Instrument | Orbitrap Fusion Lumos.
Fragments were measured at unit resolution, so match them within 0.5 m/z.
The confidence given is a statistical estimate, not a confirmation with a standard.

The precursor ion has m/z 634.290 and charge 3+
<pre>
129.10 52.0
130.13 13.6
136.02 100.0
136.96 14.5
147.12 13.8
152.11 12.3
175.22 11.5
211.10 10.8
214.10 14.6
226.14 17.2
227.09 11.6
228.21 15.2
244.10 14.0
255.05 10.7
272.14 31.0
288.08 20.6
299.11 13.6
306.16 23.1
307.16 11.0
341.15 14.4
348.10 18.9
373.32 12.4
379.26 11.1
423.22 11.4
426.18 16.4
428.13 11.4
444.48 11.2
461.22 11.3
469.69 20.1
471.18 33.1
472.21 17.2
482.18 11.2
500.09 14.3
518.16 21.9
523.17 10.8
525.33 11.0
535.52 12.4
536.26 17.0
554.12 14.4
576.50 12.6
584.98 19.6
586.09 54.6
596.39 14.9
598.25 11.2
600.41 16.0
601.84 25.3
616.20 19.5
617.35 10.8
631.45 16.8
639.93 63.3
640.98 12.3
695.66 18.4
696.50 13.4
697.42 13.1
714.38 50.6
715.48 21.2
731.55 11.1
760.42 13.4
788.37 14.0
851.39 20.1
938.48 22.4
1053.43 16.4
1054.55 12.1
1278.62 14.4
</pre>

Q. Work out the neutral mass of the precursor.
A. Subtract 1.00728 from the m/z and multiply the result by 3: 1899.848 Da.

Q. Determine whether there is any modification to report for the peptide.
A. The answer is yes: phosphorylation on S3.

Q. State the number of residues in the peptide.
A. The peptide has 16 residues.

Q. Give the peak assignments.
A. {"175.22": "y1", "211.10": "b2-NH3", "228.21": "b2", "255.05": "y2-NH3", "272.14": "y2", "426.18": "y7 2+", "469.69": "y8 2+", "471.18": "y4", "482.18": "b8 2+", "525.33": "b5-H3PO4", "576.50": "b15 3+", "586.09": "y5", "601.84": "parent-H3PO4 3+", "639.93": "y11 2+", "714.38": "y6", "715.48": "y6 13C", "788.37": "y14-H3PO4 2+", "851.39": "y7", "938.48": "y8", "1053.43": "y9", "1054.55": "y9 13C", "1278.62": "y11"}

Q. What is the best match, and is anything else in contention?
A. KVS[+79.9663]VEPQDSHQDAQPR (confident)